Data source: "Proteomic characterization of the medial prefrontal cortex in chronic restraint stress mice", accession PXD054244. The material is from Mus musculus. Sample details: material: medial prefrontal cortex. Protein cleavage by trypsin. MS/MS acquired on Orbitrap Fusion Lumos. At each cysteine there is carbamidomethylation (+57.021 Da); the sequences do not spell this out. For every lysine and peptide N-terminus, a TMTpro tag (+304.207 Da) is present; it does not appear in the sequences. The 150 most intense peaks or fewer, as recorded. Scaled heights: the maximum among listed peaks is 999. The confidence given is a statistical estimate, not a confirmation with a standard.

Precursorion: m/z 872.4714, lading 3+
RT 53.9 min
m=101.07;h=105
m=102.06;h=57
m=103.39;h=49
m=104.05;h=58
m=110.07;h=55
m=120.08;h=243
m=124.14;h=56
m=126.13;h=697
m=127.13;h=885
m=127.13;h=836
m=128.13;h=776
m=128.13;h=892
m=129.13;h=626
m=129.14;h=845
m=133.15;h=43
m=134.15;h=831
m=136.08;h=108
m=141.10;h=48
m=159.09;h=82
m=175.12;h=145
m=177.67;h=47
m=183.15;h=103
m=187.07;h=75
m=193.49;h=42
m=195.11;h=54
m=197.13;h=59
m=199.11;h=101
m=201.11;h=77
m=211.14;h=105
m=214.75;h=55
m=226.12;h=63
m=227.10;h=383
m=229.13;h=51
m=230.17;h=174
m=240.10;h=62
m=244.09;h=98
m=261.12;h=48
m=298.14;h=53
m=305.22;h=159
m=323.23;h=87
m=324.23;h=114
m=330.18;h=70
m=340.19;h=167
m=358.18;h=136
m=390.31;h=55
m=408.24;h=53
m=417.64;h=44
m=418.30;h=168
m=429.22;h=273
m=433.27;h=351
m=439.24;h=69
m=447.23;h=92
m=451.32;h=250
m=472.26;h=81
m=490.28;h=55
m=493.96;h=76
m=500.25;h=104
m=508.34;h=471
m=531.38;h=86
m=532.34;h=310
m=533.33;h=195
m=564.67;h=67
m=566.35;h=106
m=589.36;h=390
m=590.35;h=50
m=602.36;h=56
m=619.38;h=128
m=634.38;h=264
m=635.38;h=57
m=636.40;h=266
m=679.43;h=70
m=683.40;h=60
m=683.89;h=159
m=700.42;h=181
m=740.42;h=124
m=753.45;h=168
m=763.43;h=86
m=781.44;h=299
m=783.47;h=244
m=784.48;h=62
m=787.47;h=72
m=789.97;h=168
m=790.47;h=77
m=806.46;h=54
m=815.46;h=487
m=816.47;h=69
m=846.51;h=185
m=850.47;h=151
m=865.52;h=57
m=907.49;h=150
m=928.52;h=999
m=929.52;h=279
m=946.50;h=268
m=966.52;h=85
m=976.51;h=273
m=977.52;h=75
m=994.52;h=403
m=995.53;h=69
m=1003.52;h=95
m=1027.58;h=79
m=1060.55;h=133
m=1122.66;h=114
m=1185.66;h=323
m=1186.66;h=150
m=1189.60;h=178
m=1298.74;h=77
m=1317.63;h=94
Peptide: QVGPEMGGEQLGTVPMPILMAR
Confidence: strong
Competing matches: none
Mods: only the fixed ones | Monoisotopic mass: 2614.3606 Da | Error: +12.1 ppm | Intensity explained: 59% | Cleavages seen: 15 of 21 | Protein: Mitoguardin 2 (Miga2, Q8BK03) | Protein positions: 74-95 | Taxon: Mus musculus | Measured neutral mass: 2614.392 Da
Peak annotations: 101.07: imm Q; 102.06: imm E; 104.05: imm M; 126.13: tag reporter; 127.13: tag reporter; 127.13: tag reporter; 128.13: tag reporter; 128.13: tag reporter; 129.13: tag reporter; 129.14: tag reporter; 133.15: tag reporter; 134.15: tag reporter; 175.12: y1; 229.13: y2-NH3; 244.09: int. GGE; 305.22: tag ion; 324.23: int. PIL; 429.22: int. TVPM; 433.27: b1; 439.24: int. PMPI; 490.28: y4; 532.34: b2; 589.36: b3; 683.40: y6-NH3; 700.42: y6; 787.47: a5; 815.46: b5; 816.47: b5 iso1; 928.52: y8; 929.52: y8 iso1; 946.50: b6; 1003.52: b7; 1027.58: y9; 1060.55: b8; 1185.66: y11; 1186.66: y11 iso1; 1189.60: b9; 1298.74: y12; 1317.63: b10